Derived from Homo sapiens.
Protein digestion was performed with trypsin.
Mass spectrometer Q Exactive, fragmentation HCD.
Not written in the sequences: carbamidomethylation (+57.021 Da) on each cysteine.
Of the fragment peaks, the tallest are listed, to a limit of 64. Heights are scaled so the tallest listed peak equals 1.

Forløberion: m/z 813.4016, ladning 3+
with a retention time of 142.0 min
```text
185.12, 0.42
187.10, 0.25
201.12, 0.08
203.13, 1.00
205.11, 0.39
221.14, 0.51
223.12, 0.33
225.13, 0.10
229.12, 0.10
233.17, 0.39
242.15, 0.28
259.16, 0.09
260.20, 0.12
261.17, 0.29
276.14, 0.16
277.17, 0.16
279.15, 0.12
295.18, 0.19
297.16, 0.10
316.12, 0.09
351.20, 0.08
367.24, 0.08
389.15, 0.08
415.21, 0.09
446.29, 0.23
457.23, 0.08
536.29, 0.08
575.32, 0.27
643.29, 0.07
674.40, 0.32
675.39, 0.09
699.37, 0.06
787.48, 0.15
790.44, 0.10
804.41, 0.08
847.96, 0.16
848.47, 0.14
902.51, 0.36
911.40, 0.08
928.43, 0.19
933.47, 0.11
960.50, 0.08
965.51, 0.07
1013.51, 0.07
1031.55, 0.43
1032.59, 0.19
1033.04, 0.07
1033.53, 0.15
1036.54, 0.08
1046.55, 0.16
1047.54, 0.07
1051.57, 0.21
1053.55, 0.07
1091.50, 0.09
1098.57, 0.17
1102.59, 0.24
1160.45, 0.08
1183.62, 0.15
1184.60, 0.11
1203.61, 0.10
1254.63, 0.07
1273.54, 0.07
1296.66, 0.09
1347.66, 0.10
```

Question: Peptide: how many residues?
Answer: 20 residues long.

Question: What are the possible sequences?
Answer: FLFQYDNYGSTAEDIVEWLK
Match confidence: 99%

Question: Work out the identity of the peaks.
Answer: 233.17 a2, 260.20 y2, 261.17 b2, 446.29 y3, 457.23 internal EDIV, 536.29 b4, 575.32 y4, 674.40 y5, 787.48 y6, 902.51 y7, 911.40 b7-NH3, 928.43 b7, 1013.51 y8-H2O, 1031.55 y8, 1091.50 b8, 1102.59 y9, 1203.61 y10, 1347.66 y12

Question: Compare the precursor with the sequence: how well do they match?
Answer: Computed m/z 813.3899, giving +14.4 ppm error.

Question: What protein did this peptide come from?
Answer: Protein disulfide-isomerase A5 (PDIA5, Q14554), residues 238 to 257.

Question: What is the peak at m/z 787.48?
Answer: Identity of m/z 787.48: y6 - the last 6 residues (IVEWLK), charge 1+.

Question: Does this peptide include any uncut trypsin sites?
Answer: None.